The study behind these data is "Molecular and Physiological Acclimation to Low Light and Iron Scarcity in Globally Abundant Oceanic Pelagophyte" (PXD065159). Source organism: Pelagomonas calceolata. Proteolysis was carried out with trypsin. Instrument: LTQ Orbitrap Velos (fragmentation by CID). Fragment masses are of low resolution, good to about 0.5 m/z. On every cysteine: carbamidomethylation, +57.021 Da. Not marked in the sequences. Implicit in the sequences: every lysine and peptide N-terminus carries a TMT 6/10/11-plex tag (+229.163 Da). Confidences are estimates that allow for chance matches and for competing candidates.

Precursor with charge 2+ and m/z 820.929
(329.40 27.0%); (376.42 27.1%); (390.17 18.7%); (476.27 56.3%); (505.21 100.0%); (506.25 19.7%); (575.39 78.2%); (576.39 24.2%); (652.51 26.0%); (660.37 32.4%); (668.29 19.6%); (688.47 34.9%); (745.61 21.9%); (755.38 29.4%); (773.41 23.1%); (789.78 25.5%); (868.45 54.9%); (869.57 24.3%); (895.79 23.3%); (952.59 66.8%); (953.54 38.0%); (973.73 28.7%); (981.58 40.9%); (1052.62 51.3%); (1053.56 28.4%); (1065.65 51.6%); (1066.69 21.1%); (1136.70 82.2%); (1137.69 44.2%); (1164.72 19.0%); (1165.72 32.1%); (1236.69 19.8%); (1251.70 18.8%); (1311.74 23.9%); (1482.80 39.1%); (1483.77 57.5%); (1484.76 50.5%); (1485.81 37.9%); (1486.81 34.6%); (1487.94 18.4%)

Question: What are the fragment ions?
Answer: 505.21: b2, 1136.70: y10, 476.27: y4, 868.45: b5, 1052.62: b7, 1137.69: y10 iso1, 981.58: b6, 660.37: y6, 1165.72: b8, 755.38: b4, 973.73: y9, 1053.56: b7 iso1, 773.41: y7, 1236.69: b9, 506.25: b2 iso1, 668.29: b3, 1251.70: y11, 390.17: b1

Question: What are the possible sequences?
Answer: CDYSLLALATER (high, 99%)

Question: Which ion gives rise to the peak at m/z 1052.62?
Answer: The peak at m/z 1052.62 belongs to b7, i.e. the first 7 residues (CDYSLLA), charge 1+.

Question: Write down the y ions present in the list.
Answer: y4, y6, y7, y9, y10 and y11.

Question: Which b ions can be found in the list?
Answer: b1, b2, b3, b4, b5, b6, b7, b8 and b9.